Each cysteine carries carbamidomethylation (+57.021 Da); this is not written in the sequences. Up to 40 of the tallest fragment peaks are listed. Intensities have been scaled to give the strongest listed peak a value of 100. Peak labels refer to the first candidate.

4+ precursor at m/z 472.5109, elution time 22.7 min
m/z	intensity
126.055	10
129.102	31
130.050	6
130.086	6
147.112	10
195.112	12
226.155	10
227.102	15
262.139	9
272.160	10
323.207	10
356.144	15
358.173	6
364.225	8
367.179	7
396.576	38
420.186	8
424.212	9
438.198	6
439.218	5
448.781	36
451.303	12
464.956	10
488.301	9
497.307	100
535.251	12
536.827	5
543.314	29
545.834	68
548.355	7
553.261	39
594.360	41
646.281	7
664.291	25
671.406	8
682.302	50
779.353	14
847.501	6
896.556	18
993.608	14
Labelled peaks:
| m/z | ion |
|---|---|
| 129.102 | y1-H2O+ |
| 130.086 | y1-NH3+ |
| 147.112 | y1+ |
| 195.112 | internal PP |
| 226.155 | internal KP |
| 227.102 | internal PE |
| 262.139 | y2+ |
| 272.160 | y5++ |
| 323.207 | internal PPK |
| 356.144 | internal PEE |
| 364.225 | y10+++ |
| 396.576 | y11+++ |
| 448.781 | y8++ |
| 451.303 | internal PPKK |
| 488.301 | y9-H2O++ |
| 497.307 | y9++ |
| 536.827 | y10-H2O++ |
| 543.314 | y5+ |
| 545.834 | y10++ |
| 548.355 | internal PPPKK |
| 553.261 | b5-H2O+ |
| 594.360 | y11++ |
| 671.406 | y6+ |
| 682.302 | b6-H2O+ |
| 779.353 | b7-H2O+ |
| 896.556 | y8+ |
| 993.608 | y9+ |
Proposed sequence: ESKPEEPPPPKKPALDK (0.99)
PTMs: none
Calculated monoisotopic mass: 1886.0149 Da
Explained intensity: 84%
Backbone bonds with an ion: 8 of 16
Protein match: Menin (MEN1, O00255)
Protein positions: 486-502
Organism: Homo sapiens
Precursor neutral mass: 1886.014 Da
Residues the ladder does not order: E1-E6, P10-K11, P13-L15

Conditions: The sample was obtained from Homo sapiens. The sample was digested using trypsin. Peptides were fragmented with HCD.